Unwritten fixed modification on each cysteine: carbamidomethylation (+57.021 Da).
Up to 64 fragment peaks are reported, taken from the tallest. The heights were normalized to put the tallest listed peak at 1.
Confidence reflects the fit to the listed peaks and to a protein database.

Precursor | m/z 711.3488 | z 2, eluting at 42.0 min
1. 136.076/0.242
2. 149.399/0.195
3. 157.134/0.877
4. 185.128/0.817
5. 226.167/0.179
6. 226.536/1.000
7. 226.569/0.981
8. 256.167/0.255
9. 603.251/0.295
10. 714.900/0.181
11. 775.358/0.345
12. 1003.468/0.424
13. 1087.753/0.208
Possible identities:
* AIAYDLANNEAEK (90%)
Formula: C61H96N16O23
Calculated mass: 1420.6834 Da
Mass error: -0.3 ppm
Bonds covered: 4 of 12
Protein: Outer membrane protein assembly factor BamB, contains PQQ-like beta-propeller repeat (SAMN02745226_00771, A0A1M7SD58)
Position in protein: 458-470
Precursor neutral mass: 1420.683 Da
Explained peaks:
ion	m/z
y7	775.358
y9	1003.468
b2	185.128
b3	256.167
a2	157.134
immonium Y	136.076

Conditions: The sample was prepared from Fervidobacterium gondwanense DSM 13020. Experimental condition: strain: DSM 13020; genome: CP126501. Protease: trypsin. Acquisition was done on Orbitrap Exploris 480.